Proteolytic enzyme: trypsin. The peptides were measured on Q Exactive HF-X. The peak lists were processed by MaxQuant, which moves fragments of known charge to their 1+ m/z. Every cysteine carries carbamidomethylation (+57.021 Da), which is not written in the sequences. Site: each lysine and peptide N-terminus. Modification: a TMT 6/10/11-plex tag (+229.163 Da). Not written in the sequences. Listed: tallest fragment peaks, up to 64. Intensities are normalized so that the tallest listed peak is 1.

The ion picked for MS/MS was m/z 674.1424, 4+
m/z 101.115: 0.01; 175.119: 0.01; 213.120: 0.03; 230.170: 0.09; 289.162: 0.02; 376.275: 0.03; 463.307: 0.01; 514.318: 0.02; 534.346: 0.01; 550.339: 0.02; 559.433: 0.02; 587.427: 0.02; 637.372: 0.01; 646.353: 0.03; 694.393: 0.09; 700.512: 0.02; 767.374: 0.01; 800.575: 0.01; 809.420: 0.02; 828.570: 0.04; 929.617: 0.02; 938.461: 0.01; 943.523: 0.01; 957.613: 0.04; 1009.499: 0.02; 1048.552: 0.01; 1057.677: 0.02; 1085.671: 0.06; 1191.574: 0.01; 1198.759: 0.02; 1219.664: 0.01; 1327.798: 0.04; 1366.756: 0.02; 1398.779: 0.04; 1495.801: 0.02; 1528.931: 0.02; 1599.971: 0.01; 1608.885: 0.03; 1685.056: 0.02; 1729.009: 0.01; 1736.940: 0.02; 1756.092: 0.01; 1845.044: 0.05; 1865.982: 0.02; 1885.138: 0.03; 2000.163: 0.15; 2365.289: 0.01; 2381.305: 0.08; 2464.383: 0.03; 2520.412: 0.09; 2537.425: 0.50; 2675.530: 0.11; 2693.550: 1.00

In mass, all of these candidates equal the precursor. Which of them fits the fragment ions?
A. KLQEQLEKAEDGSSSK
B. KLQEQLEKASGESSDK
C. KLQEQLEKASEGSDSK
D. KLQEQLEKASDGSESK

A = KLQEQLEKAEDGSSSK. In terms of matched b and y ions, the counts are 24 for A, 17 for B, 18 for C and 18 for D.

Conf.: 0.99
Labelled peaks: 2693.550 -> precursor | 2000.163 -> b11 | 230.170 -> whole tag | 694.393 -> y5 | 1085.671 -> b5 | 957.613 -> b4 | 828.570 -> b3 | 1327.798 -> b7 | 1885.138 -> b10 | 376.275 -> y1 | 1608.885 -> y11 | 1865.982 -> y13 | 809.420 -> y6 | 587.427 -> b1 | 1685.056 -> b8 | 1009.499 -> y8 | 929.617 -> a4 | 700.512 -> b2 | 1198.759 -> b6 | 1495.801 -> y10 | 1057.677 -> a5 | 559.433 -> a1 | 1366.756 -> y9 | 550.339 -> y3 | 1736.940 -> y12 | 463.307 -> y2 | 1756.092 -> b9 | 938.461 -> y7 | 800.575 -> a3 | 637.372 -> y4